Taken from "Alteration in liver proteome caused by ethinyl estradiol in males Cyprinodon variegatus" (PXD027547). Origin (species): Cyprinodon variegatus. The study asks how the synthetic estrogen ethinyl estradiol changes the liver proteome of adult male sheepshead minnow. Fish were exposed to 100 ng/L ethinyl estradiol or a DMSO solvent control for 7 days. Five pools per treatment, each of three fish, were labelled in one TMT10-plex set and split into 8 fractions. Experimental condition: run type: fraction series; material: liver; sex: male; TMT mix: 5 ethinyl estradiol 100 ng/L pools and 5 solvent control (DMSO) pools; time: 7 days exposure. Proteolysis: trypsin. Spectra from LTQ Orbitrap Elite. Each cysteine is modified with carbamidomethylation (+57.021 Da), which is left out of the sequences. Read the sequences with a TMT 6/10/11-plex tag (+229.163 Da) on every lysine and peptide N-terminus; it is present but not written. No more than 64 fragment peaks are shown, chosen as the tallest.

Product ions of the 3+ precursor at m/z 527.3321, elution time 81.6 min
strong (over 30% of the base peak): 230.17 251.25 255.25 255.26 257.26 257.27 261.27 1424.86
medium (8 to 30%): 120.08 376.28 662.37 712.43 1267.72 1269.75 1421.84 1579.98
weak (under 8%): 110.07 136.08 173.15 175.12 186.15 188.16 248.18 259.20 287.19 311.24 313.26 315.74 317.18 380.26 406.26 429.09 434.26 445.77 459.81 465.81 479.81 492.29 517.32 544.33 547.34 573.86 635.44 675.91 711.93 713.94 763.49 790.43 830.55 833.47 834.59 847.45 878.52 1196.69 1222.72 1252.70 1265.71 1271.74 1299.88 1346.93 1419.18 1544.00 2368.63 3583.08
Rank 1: GFLDQGKK [90%]
PTMs: only the fixed ones
Molecular formula: C64[13C]12H125N14[15N]3O18
Share of listed intensity explained: 17%
Bonds covered: 7 of 7
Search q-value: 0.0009
Observed mass: 1578.974 Da
Identified fragments:
* 376.28 = y1
* 459.81 = y4^2
* 517.32 = y5^2
* 573.86 = y6^2
* 287.19 = b1
* 434.26 = b2
* 547.34 = b3
* 662.37 = b4
* 790.43 = b5
* 847.45 = b6
* 259.20 = a1
* 406.26 = a2
* 1579.98 = precursor
* 120.08 = imm. F
* 230.17 = cleaved tag